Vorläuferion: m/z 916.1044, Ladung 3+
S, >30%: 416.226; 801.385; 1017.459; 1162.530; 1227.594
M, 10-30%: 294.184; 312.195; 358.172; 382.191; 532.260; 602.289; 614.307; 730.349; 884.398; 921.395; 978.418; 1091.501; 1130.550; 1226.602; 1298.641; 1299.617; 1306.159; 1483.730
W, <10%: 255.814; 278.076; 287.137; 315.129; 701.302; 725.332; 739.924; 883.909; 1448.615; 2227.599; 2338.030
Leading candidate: MIHSMTGYGLATGQAPLTN[+0.9840]AQGEPSGR 98%
Precursor error: +2.3 ppm; Share of listed intensity explained: 79%; Backbone bonds with an ion: 13 of 26; Source protein: Uncharacterized stress-induced protein (Rmet_0855, Q1LQ35); Residues: 1-27; Protein's organism: Cupriavidus metallidurans; Order not shown by the fragments: M1-H3, S4-Y8, T12-Q14, T18-N19, G22-E23, P24-R27
Annotated peaks: 287.14 = TGQ internal; 294.18 = PLT-H2O internal; 312.20 = PLT internal; 315.13 = N[+0.9840]AQ internal; 358.17 = ATGQ internal; 382.19 = b3; 416.23 = y4; 602.29 = y6; 614.31 = y12(2+); 730.35 = y7; 801.39 = y8; 921.40 = b8; 978.42 = b9; 1017.46 = y10; 1091.50 = b10; 1130.55 = y11; 1162.53 = b11; 1227.59 = y12; 1298.64 = y13; 1299.62 = y26-NH3(2+)

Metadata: The analysed material came from Cupriavidus metallidurans CH34. Recorded for this sample: medium: Tris-buffered mineral salt medium with sodium gluconate. Proteins were proteolysed with trypsin. Mass spectrometer Orbitrap Exploris 480, fragmentation HCD.